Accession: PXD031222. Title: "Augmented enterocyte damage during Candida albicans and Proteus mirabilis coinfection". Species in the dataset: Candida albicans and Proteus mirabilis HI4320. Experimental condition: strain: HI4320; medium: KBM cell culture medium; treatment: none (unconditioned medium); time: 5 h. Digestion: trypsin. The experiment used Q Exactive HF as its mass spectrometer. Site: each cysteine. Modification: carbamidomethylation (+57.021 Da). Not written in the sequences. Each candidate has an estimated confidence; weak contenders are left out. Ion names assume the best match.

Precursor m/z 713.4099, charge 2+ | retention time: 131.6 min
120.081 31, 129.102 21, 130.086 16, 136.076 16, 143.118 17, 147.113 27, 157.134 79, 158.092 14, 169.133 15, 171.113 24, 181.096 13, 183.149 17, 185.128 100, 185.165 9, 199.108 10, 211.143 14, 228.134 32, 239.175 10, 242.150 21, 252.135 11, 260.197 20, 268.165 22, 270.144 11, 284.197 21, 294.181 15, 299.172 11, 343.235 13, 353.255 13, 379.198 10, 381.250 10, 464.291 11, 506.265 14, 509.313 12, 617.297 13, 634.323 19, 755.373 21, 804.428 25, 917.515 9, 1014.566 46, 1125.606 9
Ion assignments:
b2: 185.128
a2: 157.134
y9: 1014.566
VQ internal: 228.134
y1: 147.113
y7: 804.428
LG internal: 171.113
PLG internal: 268.165
IQ internal: 242.150
y1-H2O: 129.102
b3: 284.197
y2: 260.197
y5: 634.323
PL-CO internal: 183.149
LG-CO internal: 143.118
y1-NH3: 130.086
PL internal: 211.143
y4: 506.265
y5-NH3: 617.297
b5: 509.313
GIQ internal: 299.172
PLGI internal: 381.250
y10-NH3: 1125.606
y8: 917.515
Best candidate: ALVQPLGIQMDLK
Confidence in the match: 0.99
Modified residues: none
Calculated monoisotopic mass: 1424.8061 Da
Error: -0.6 ppm
Bonds covered: 9 of 12
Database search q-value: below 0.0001
Protein's organism: Proteus mirabilis
Order not fixed by the main ion series: A1-L2, G7-I8, M10-D11